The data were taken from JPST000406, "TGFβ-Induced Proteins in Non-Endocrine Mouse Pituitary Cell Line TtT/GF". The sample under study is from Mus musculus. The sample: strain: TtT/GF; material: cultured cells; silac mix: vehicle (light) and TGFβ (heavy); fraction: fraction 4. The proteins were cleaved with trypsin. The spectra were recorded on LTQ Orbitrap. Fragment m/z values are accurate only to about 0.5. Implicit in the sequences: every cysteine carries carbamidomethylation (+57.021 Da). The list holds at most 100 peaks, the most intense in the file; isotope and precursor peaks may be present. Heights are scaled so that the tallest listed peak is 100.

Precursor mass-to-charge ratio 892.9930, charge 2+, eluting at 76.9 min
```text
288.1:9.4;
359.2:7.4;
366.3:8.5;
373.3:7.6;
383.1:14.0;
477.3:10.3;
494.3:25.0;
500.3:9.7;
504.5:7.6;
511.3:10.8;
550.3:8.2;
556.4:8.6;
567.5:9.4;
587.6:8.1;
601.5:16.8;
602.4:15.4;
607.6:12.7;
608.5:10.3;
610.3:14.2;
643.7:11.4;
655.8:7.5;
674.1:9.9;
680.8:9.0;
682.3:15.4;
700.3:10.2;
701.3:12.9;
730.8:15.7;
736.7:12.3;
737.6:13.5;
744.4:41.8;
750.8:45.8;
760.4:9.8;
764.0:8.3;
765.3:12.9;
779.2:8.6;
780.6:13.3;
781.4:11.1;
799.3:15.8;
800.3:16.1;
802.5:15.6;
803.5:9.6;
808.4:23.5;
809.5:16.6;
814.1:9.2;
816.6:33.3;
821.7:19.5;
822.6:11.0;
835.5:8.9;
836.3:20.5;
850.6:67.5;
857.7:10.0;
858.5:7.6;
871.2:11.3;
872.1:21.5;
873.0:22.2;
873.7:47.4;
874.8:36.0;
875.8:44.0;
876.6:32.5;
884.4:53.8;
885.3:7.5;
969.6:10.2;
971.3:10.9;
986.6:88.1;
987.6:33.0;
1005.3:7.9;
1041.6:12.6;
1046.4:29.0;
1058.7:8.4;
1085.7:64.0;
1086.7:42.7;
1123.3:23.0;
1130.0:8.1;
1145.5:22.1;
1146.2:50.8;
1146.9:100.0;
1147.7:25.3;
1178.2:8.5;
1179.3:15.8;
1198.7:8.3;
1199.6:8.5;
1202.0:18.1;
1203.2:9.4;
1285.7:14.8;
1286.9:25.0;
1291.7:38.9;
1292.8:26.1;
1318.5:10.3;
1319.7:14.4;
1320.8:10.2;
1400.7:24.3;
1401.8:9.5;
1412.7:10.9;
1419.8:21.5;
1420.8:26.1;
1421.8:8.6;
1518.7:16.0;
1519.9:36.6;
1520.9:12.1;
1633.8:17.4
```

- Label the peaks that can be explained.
  366.3: y3 +VNK[Label:13C(6)] | 494.3: y4 +Q | 744.4: y6 +HI | 986.6: y8 +IE | 1085.7: y9 +V | 1198.7: y10 +L | 1285.7: y11 +S | 1400.7: y12 +D | 500.3: b5 | 700.3: b7 +SL | 1041.6: b10 +VIE | 1291.7: b12 +HI | 1419.8: b13 +Q | 1518.7: b14 +V | 682.3: b7-18 | 884.4: p-18^2+ | 987.6: y8 iso1 | 1086.7: y9 iso1 | 1292.8: b12 iso1 | 1401.8: y12 iso1

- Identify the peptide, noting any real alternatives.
  1) GLDVDSLVIEHIQVNK[Label:13C(6)] - very strong, 99%